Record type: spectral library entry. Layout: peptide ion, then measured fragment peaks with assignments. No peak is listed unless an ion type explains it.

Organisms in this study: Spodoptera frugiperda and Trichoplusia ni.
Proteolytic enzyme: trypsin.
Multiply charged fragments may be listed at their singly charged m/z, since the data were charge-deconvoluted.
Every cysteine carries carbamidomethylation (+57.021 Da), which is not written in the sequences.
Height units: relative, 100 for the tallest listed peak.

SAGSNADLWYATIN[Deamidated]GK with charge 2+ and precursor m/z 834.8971
129.102 / 13 y1-H2O; 130.087 / 6 y1-NH3; 131.081 / 34 a2; 136.076 / 8 Y immonium; 145.062 / 5 int(GS); 147.113 / 7 y1;
159.076 / 28 b2; 159.091 / 7 W immonium; 186.087 / 6 int(NA); 187.107 / 10 y2-NH3; 204.135 / 35 y2; 216.098 / 24 b3;
259.106 / 7 int(GSN); 285.119 / 7 b4-H2O; 303.129 / 6 b4; 319.162 / 45 y3; 330.143 / 7 int(AGSN); 400.146 / 14 b5-NH3;
432.245 / 27 y4; 533.293 / 46 y5; 604.332 / 51 y6; 767.394 / 85 y7; 953.475 / 100 y8; 1066.568 / 14 y9;
1181.579 / 58 y10; 1252.631 / 41 y11
How sure: high